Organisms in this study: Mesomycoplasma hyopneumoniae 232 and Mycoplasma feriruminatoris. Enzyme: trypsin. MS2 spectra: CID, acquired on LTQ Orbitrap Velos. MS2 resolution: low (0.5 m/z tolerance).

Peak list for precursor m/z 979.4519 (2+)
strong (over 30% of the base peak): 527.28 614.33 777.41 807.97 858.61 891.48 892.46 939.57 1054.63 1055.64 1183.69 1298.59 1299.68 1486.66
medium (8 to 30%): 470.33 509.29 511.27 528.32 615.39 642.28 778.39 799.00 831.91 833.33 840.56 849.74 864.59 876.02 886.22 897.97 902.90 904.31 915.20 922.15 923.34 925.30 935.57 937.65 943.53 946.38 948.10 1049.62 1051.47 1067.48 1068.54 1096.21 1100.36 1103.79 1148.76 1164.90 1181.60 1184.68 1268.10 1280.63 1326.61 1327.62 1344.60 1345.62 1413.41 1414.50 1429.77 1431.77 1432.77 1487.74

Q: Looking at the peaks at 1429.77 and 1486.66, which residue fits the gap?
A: They sit 56.89 apart, and that matches glycine (G) (residue mass 57.02).

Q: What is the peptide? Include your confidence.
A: EITQGMDEYNYSGPVVR
Estimated probability: 0.99

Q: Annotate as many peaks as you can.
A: 891.48 -> y8+ | 1054.63 -> y9+ | 858.61 -> y15++ | 614.33 -> y6+ | 1298.59 -> y11+ | 527.28 -> y5+ | 1486.66 -> y13+ | 777.41 -> y7+ | 892.46 -> y8+ isotope | 1183.69 -> y10+ | 807.97 -> y14++ | 1055.64 -> y9+ isotope | 1299.68 -> y11+ isotope | 1487.74 -> y13+ isotope | 1326.61 -> b11-H2O+ | 470.33 -> y4+ | 1429.77 -> y12+ | 778.39 -> y7+ isotope | 1184.68 -> y10+ isotope | 511.27 -> b5-H2O+ | 1344.60 -> b11+ | 1345.62 -> b11+ isotope | 1067.48 -> b9+ | 904.31 -> b8+ | 642.28 -> b6-H2O+ | 615.39 -> y6+ isotope | 1327.62 -> b11-H2O+ isotope | 528.32 -> y5+ isotope | 1280.63 -> y11-H2O+ | 1181.60 -> b10+ | 509.29 -> y5-H2O+ | 915.20 -> y16++ | 1068.54 -> b9+ isotope

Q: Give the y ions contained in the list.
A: y4, y5, y6, y7, y8, y9, y10, y11, y12, y13, y14, y15 and y16.

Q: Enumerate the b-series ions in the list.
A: b8, b9, b10 and b11.